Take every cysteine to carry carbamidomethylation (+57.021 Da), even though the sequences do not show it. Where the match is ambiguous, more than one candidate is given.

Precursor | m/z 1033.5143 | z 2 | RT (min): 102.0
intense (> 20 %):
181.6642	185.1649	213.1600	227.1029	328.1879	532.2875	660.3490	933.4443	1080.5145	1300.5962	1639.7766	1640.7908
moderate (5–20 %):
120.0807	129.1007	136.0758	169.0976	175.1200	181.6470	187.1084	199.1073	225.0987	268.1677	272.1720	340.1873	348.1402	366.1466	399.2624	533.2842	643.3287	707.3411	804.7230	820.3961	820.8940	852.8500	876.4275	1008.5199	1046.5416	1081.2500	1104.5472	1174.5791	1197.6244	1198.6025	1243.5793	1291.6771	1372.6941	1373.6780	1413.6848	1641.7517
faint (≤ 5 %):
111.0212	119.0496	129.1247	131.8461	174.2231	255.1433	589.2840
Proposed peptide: LVDVPELGYFGTDQPYPR - confident, 99%
Modifications: none | Calculated monoisotopic mass: 2065.0157 Da | Error: -0.8 ppm | Intensity explained: 71% | Bonds covered: 14 of 17 | Source protein: Carboxylic acid reductase (car, Q50631)
Ions assigned:
  328.1879 b3
  1300.5962 y11
  660.3490 y5
  1080.5145 y9
  227.1029 internal-PE
  213.1600 b2
  185.1649 a2
  1640.7908 y14 13C
  933.4443 y8
  532.2875 y4
  1639.7766 y14
  1243.5793 y10
  820.8940 y14 2+ 13C
  876.4275 y7
  1413.6848 y12
  340.1873 internal-PEL
  820.3961 y14 2+
  272.1720 y2
  199.1073 internal-PE-CO
  175.1200 y1
  643.3287 y5-NH3
  120.0807 F immonium
  707.3411 y12 2+
  1291.6771 b12
  136.0758 Y immonium
  255.1433 y2-NH3

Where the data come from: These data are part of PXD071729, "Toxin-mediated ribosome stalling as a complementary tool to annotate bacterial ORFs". The specimen is from Mycobacterium tuberculosis H37Rv. The proteins were cleaved with trypsin. MS used: Orbitrap Eclipse.